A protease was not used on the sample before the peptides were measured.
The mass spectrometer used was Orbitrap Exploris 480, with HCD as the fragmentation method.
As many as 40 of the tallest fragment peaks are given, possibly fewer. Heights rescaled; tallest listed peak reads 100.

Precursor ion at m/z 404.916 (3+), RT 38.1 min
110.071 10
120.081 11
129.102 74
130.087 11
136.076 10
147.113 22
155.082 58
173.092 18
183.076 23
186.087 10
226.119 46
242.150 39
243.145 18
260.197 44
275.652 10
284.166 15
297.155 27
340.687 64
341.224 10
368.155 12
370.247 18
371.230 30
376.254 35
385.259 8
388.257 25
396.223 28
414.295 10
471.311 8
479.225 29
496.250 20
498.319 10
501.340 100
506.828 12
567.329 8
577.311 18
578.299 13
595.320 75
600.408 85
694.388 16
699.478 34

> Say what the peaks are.
y1-H2O 129.102, y1-NH3 130.087, y1 147.113, a2 173.092, b2-H2O 183.076, int AN 186.087, int LQ 242.150, int NK 243.145, y2 260.197, b4-H2O 368.155, y3-H2O 370.247, y3-NH3 371.230, y3 388.257, y8 2+ 471.311, b5-H2O 496.250, y9-NH3 2+ 498.319, y4 501.340, y9 2+ 506.828, b6-H2O 595.320, y5 600.408, b7-H2O 694.388, y6 699.478

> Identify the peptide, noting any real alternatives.
EAANKVVLQLK
Match probability: 99%

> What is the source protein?
COMM domain-containing protein 8 (COMMD8, Q9NX08, Homo sapiens), residues 173 to 183.